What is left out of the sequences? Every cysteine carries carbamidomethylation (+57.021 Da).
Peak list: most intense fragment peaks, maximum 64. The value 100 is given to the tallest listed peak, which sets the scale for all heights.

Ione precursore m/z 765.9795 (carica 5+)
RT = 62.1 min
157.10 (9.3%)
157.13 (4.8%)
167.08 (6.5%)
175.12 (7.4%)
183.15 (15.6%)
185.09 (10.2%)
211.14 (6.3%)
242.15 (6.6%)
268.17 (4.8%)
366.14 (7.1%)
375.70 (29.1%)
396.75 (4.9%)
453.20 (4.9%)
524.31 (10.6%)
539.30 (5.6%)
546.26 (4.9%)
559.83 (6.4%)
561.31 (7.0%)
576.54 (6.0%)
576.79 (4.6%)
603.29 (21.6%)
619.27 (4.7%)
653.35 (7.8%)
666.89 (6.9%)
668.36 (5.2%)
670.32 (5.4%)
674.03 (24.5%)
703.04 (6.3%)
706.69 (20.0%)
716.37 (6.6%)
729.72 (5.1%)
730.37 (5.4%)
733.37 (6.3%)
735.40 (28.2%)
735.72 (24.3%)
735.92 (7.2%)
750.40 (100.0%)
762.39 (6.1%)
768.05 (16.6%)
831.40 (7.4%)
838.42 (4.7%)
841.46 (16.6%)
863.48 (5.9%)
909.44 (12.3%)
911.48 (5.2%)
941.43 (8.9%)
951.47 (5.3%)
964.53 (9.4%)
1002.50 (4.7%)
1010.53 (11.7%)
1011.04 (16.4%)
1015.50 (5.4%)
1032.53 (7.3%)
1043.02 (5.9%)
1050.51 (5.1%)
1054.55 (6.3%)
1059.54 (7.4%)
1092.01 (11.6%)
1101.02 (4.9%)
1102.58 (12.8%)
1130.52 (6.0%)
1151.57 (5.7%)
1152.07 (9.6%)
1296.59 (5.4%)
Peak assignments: {"175.12": "y1", "396.75": "y7 2+", "524.31": "y10 2+", "559.83": "y11 2+", "666.89": "y13 2+", "1130.52": "b10", "911.48": "y18-NH3 2+", "1010.53": "y20-NH3 2+", "1102.58": "y22-NH3 2+", "1032.53": "b10-H3PO4", "1296.59": "b12-H3PO4", "157.13": "a2", "762.39": "parent-NH3 5+", "1011.04": "y20-NH3 2+ 13C"}
Sequence: IAKTPS(ph)PPEEPS(ph)PLPSPTASPNHTLAPASPAPVRPR with an M+1 precursor (less likely); else IAKT(ph)PSPPEEPS(ph)PLPSPTASPNHTLAPASPAPVRPR with an M+1 precursor (less likely); else IAKTPS(ph)PPEEPSPLPSPTAS(ph)PNHTLAPASPAPVRPR with an M+1 precursor (less likely); else IAKTPS(ph)PPEEPSPLPS(ph)PTASPNHTLAPASPAPVRPR with an M+1 precursor (less likely)
Same sequence; the site is what is uncertain.
Measured neutral mass: 3824.861 Da (M+1 peak)

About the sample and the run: The material is from Mus musculus. Recorded for this sample: strain: C57; material: sensorimotor cortex homogenate; treatment: monomeric alpha-synuclein (control); time: 3 months post-injection; extract: phosphopeptide enrichment (PolyMAC). The proteins underwent trypsin digestion. The instrument in this experiment was Orbitrap Fusion Lumos; ions were fragmented by HCD.